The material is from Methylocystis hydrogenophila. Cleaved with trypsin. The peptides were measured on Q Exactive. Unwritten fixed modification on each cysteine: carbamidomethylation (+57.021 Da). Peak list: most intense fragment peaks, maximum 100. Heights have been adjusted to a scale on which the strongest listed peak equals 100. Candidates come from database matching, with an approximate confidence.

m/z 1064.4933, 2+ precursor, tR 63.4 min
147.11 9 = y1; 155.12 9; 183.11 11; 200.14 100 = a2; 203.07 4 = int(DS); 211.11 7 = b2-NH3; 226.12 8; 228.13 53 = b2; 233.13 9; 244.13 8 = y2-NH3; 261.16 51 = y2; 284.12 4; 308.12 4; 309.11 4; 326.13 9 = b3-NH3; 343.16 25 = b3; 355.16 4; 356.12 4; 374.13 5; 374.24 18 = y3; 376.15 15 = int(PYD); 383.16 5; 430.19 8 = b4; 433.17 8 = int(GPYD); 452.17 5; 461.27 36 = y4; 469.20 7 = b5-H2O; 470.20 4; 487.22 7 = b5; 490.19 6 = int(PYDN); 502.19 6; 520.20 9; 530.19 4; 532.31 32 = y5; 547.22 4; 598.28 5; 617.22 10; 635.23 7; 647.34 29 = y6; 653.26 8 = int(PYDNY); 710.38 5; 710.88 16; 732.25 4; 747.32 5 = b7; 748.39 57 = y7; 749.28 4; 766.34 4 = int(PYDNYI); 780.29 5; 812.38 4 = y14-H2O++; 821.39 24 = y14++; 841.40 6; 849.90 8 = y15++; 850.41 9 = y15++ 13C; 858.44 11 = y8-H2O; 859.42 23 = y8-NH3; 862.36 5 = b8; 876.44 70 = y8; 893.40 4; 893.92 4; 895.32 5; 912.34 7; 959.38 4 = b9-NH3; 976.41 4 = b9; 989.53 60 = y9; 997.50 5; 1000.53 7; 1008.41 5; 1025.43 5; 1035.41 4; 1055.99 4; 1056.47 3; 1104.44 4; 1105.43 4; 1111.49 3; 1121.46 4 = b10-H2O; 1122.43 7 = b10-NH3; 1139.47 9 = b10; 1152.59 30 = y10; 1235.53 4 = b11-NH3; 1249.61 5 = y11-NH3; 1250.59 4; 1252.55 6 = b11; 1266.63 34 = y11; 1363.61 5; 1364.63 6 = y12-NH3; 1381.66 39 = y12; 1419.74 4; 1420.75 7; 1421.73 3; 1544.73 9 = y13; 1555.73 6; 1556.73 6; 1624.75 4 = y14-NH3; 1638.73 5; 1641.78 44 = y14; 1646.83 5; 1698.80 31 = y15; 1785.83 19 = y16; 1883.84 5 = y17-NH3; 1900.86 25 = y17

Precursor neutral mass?
In daltons, 2126.972, from (m/z − 1.00728) × 2.

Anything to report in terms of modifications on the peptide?
None to report.

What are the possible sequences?
NIDSGPYDNYIQTDASINK 99%

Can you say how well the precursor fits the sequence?
Compared with the calculated m/z (1064.4951), the error amounts to -1.7 ppm.

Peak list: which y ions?
y1, y2, y3, y4, y5, y6, y7, y8, y9, y10, y11, y12, y13, y14, y15, y16 and y17.

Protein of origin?
Probable periplasmic serine endoprotease DegP-like (LMG27198_26040, A0A9W6GV35, Methylocystis echinoides), residues 201 to 219; number of other genes with the same peptide: 2.